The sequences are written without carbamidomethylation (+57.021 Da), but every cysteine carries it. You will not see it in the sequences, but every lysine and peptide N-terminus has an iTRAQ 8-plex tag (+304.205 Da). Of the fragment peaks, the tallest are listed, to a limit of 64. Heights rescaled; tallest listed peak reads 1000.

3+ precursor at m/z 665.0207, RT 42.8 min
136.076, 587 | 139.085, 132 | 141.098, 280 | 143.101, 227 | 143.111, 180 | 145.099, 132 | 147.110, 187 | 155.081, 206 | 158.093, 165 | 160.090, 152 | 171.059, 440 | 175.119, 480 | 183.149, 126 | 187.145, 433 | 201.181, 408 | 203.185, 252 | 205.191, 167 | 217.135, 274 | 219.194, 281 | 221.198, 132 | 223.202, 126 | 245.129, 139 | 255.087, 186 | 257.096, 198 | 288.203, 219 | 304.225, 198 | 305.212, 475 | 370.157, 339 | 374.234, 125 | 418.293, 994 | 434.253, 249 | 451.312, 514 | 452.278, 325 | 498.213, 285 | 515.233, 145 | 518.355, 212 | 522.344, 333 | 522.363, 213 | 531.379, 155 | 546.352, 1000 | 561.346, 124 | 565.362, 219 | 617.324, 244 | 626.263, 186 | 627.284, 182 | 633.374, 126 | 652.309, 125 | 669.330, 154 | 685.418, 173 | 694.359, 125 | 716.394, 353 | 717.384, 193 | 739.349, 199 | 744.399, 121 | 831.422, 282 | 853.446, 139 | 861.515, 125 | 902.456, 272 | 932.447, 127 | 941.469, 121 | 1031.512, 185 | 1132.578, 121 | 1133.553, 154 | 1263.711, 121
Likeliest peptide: LQPFATEADVEEALR
Est. probability: 99%
Competing matches: none
Calculated mass: 1992.0471 Da
Share of listed intensity explained: 32%
Cleavages seen: 10 of 14
Protein: DNA replication licensing factor MCM5 (Mcm5, P49718)
Taxon: Mus musculus
Residues the ladder does not order: P3-A5, E11-A13
Assignments: 158.093 = y1-NH3 | 175.119 = y1 | 288.203 = y2 | 305.212 = whole tag | 418.293 = b1 | 518.355 = a2 | 546.352 = b2 | 617.324 = y5 | 716.394 = y6 | 831.422 = y7 | 861.515 = b5 | 902.456 = y8 | 1031.512 = y9

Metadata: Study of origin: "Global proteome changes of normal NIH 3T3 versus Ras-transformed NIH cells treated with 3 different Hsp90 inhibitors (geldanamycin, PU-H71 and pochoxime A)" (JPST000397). The sample was taken from Mus musculus. An isogenic pair of normal and Ras-transformed NIH-3T3 mouse fibroblasts was used to test how three chemically different Hsp90 inhibitors (geldanamycin, PU-H71, pochoxime A) change the proteome, and whether transformed cells are more sensitive. Cells were treated at IC25 doses or with DMSO for 24 h, and the eight conditions were multiplexed with iTRAQ 8-plex in three biological experiments, each fractionated before LC-MS/MS. The sample: material: cultured fibroblast cells; time: 24 h treatment; medium: DMEM with 10% fetal bovine serum; mixed in run: normal NIH-3T3 and Ras-transformed NIH-3T3 cells treated with vehicle (DMSO), geldanamycin, PU-H71 or pochoxime A. The sample was digested using trypsin. MS used: TripleTOF 5600.